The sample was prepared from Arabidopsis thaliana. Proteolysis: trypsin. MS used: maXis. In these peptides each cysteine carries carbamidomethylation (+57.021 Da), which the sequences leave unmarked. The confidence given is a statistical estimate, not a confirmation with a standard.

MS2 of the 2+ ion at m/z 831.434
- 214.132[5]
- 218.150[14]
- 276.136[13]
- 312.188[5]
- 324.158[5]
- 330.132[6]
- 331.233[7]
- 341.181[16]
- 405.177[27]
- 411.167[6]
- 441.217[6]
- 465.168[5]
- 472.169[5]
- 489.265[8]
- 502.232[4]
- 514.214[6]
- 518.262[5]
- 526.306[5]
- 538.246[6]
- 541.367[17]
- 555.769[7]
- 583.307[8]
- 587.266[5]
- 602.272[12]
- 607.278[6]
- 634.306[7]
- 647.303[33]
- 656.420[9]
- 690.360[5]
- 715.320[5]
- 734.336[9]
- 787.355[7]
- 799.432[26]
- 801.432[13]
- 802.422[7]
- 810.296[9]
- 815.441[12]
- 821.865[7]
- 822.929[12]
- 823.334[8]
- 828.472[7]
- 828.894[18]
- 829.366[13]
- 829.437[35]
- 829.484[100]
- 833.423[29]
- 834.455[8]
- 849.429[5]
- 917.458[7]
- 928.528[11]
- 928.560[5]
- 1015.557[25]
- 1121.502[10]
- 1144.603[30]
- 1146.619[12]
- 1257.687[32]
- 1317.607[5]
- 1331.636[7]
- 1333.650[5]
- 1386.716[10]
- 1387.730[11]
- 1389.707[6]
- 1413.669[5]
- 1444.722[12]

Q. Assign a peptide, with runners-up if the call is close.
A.
1. M(+15.99)KELESICNPIIAK [0.99]

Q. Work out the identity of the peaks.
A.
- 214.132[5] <unknown>
- 218.150[14] <y(2)>
- 276.136[13] <b(2)>
- 312.188[5] <unknown>
- 324.158[5] <unknown>
- 330.132[6] <unknown>
- 331.233[7] <y(3)>
- 341.181[16] <b(3)-CH4SO>
- 405.177[27] <b(3)>
- 411.167[6] <unknown>
- 441.217[6] <unknown>
- 465.168[5] <unknown>
- 472.169[5] <unknown>
- 489.265[8] <unknown>
- 502.232[4] <unknown>
- 514.214[6] <unknown>
- 518.262[5] <b(4)>
- 526.306[5] <unknown>
- 538.246[6] <unknown>
- 541.367[17] <y(5)>
- 555.769[7] <unknown>
- 583.307[8] <b(5)-CH4SO>
- 587.266[5] <unknown>
- 602.272[12] <unknown>
- 607.278[6] <unknown>
- 634.306[7] <unknown>
- 647.303[33] <b(5)>
- 656.420[9] <unknown>
- 690.360[5] <unknown>
- 715.320[5] <unknown>
- 734.336[9] <b(6)>
- 787.355[7] <unknown>
- 799.432[26] <prec-CH4SO++>
- 801.432[13] <unknown>
- 802.422[7] <unknown>
- 810.296[9] <unknown>
- 815.441[12] <y(7)>
- 821.865[7] <unknown>
- 822.929[12] <prec-NH3++>
- 823.334[8] <unknown>
- 828.472[7] <unknown>
- 828.894[18] <unknown>
- 829.366[13] <unknown>
- 829.437[35] <unknown>
- 829.484[100] <unknown>
- 833.423[29] <unknown>
- 834.455[8] <unknown>
- 849.429[5] <unknown>
- 917.458[7] <unknown>
- 928.528[11] <y(8)>
- 928.560[5] <unknown>
- 1015.557[25] <y(9)>
- 1121.502[10] <b(9)>
- 1144.603[30] <y(10)>
- 1146.619[12] <unknown>
- 1257.687[32] <y(11)>
- 1317.607[5] <unknown>
- 1331.636[7] <b(11)>
- 1333.650[5] <unknown>
- 1386.716[10] <y(12)>
- 1387.730[11] <y(12) iso1>
- 1389.707[6] <unknown>
- 1413.669[5] <unknown>
- 1444.722[12] <b(12)>

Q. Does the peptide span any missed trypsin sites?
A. 1 found, after K2.